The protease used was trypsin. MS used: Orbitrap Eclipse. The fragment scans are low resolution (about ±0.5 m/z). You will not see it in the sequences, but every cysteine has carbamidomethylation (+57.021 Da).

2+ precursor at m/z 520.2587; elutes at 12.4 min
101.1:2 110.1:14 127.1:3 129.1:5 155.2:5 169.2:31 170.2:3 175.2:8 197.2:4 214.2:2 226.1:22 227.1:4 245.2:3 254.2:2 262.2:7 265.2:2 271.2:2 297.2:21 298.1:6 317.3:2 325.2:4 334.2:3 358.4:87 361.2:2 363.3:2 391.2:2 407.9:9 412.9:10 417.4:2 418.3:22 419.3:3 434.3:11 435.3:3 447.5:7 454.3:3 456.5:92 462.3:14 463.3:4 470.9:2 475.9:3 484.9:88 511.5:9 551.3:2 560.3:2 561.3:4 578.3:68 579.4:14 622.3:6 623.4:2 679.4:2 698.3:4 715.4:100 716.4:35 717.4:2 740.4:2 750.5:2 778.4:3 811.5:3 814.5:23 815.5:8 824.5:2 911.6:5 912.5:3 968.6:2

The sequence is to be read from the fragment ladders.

Converting the precursor at m/z 520.2587 (2+) to neutral mass gives 1038.503 Da.

y ladder as read from the C-terminus, with water plus a proton (19.018) as the base:
y1 175.2: +156.2 = R
y2 262.2: +87.0 = S
y3 361.2: +99.0 = V
y4 418.3: +57.1 = G
y5 578.3: +160.0 = C(+57.02)
y6 715.4: +137.1 = H
y7 814.5: +99.1 = V
y8 911.6: +97.1 = P
Delta (MH+ - last y): 127.9 = a gap that could be K/Q, or A + G

The b ions, taken from the N-terminus, build up from a proton (1.007):
b? 129.1: +128.1 = a gap that could be K/Q, or A + G
b? 226.1: +97.0 = P
b? 325.2: +99.1 = V
b? 462.3: +137.1 = H
b? 622.3: +160.0 = C(+57.02)
b? 679.4: +57.1 = G
b? 778.4: +99.0 = V
MH+ less water exceeds the last b ion by 243.1, corresponding to a gap that could be D + K/Q, or E + N, or G + W, or R + S

Partial sequence: <gap 128.1>PVHCGVSR.

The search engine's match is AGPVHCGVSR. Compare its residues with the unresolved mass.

Gap 128.1 -> AG (128.059)
Peptide mass: 1038.503 Da (calculated).

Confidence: 99%
Assigned peaks:
715.4  y6
456.5  y8++
484.9  y9++
358.4  y6++
578.3  y5
716.4  y6 13C
814.5  y7
418.3  y4
226.1  b3
297.2  a4
110.1  imm H
579.4  y5 13C
462.3  b5
434.3  a5
511.5  precursor-H2O++
407.9  y7++
175.2  y1
815.5  y7 13C
262.2  y2
622.3  b6
911.6  y8
129.1  b2
463.3  b5 13C
698.3  y6-NH3
325.2  b4
561.3  y5-NH3
778.4  b8
419.3  y4 13C
912.5  y8 13C
245.2  y2-NH3
623.4  b6 13C
101.1  a2
560.3  y5-H2O
361.2  y3
679.4  b7